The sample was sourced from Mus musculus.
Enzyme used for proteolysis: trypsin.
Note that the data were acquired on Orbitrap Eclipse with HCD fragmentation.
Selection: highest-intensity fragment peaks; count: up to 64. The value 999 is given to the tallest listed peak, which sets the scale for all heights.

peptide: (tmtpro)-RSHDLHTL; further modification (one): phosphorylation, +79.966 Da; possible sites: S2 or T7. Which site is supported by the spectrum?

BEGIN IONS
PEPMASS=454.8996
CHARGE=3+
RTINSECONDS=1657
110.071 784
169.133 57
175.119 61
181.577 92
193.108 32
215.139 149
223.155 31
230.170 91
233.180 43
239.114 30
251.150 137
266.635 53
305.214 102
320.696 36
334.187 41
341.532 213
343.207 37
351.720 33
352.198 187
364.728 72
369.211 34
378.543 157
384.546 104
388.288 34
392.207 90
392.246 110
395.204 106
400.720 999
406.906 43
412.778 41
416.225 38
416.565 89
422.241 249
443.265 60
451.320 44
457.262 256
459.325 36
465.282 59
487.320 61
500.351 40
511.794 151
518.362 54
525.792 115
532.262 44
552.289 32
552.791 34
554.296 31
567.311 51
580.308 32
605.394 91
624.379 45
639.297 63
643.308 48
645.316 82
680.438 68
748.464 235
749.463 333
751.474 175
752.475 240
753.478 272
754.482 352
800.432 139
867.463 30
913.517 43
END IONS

(tmtpro)-RSHDLHT(ph)L, with T7 as the site. b4 2+ at 400.720, b5 2+ at 457.262 and b4 at 800.432 can be matched with the modification on T7, but not with it on S2.

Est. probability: 0.99
Fragment annotation: 110.071 [immonium H]; 215.139 [y2-H3PO4]; 223.155 [internal-LH-CO]; 251.150 [internal-LH]; 305.214 [cleaved tag]; 343.207 [b3 2+]; 352.198 [y3-H3PO4]; 392.207 [b4-NH3 2+]; 400.720 [b4 2+]; 422.241 [parent-H3PO4 3+]; 457.262 [b5 2+]; 465.282 [y4-H3PO4]; 525.792 [b6 2+]; 567.311 [b7-H3PO4 2+]; 580.308 [y5-H3PO4]; 800.432 [b4]; 913.517 [b5]